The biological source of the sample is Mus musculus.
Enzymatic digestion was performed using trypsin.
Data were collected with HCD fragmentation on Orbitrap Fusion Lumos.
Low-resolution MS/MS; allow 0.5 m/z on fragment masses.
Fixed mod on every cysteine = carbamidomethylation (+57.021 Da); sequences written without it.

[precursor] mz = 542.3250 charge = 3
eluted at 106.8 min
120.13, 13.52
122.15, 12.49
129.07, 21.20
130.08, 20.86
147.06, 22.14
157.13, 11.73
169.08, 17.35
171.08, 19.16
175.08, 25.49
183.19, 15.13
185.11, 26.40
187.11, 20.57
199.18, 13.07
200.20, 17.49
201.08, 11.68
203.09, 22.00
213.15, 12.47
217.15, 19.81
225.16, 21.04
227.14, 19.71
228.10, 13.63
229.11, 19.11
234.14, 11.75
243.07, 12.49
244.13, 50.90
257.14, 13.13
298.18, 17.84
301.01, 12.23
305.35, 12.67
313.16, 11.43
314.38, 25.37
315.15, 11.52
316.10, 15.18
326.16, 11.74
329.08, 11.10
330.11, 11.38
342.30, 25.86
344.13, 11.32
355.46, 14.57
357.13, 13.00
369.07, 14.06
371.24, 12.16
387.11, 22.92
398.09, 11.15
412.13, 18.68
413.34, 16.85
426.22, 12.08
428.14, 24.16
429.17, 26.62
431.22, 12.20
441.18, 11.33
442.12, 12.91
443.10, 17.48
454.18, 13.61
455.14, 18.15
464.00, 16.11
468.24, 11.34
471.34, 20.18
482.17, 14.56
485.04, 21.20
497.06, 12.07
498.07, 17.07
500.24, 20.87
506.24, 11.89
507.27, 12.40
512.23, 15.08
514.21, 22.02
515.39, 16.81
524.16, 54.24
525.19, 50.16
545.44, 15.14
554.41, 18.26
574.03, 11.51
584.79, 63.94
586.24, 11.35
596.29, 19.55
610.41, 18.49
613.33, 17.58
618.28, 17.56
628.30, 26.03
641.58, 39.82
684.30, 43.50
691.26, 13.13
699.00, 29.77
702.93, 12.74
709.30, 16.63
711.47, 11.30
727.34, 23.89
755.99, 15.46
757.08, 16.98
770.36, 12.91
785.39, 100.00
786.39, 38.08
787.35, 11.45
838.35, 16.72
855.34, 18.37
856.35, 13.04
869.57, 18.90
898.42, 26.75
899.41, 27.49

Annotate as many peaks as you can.
147.06: y1 +K
244.13: y2 +P
357.13: y3 +L
613.33: y5 +QQ
684.30: y6 +A
785.39: y7 +T
898.42: y8 +L
203.09: b2 +TT
316.10: b3 +L
387.11: b4 +A
500.24: b5 +I
628.30: b6 +Q
727.34: b7 +V
471.34: b9(2+) +LT
129.07: y1-H2O
468.24: y4-NH3
596.29: y5-NH3
175.08: a2
786.39: y7 13C

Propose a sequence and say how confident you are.
TTLAIQVLTAQQLPK
Confidence: confident, 99%

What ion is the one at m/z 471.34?
The ion at m/z 471.34 is b9(2+), corresponding to the first 9 residues (TTLAIQVLT), charge 2+.

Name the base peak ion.
m/z 785.39 is identified as y7, representing the last 7 residues (TAQQLPK), charge 1+.

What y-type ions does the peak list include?
y1, y2, y3, y5, y6, y7 and y8.

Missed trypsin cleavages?
It has none.